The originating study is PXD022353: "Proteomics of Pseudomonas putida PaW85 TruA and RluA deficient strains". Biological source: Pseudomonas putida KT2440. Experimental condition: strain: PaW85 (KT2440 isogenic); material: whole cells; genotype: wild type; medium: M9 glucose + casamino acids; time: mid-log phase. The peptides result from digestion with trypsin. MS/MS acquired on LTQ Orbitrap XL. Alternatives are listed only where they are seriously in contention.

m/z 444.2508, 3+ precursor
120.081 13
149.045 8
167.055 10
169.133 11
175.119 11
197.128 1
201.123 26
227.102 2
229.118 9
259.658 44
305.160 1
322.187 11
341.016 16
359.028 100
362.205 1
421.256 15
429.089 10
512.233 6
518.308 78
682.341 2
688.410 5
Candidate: DLETALGIPVFR
Assignment confidence: 0.99
Runners-up: none found
Molecular formula: C61H99N15O18
Theoretical neutral mass: 1329.7293 Da
Explained intensity: 61%
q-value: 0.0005
Protein: Lon protease (lon-I, Q88MX5)
Species: Pseudomonas putida
Measured neutral mass: 1329.731 Da
Interpreted peaks: 120.081 -> imm. F, 169.133 -> int. PV-CO, 175.119 -> y1, 197.128 -> int. PV, 201.123 -> a2, 229.118 -> b2, 259.658 -> y4²⁺, 305.160 -> y2-NH3, 322.187 -> y2, 421.256 -> y3, 512.233 -> b5-H2O, 518.308 -> y4, 682.341 -> b7-H2O, 688.410 -> y6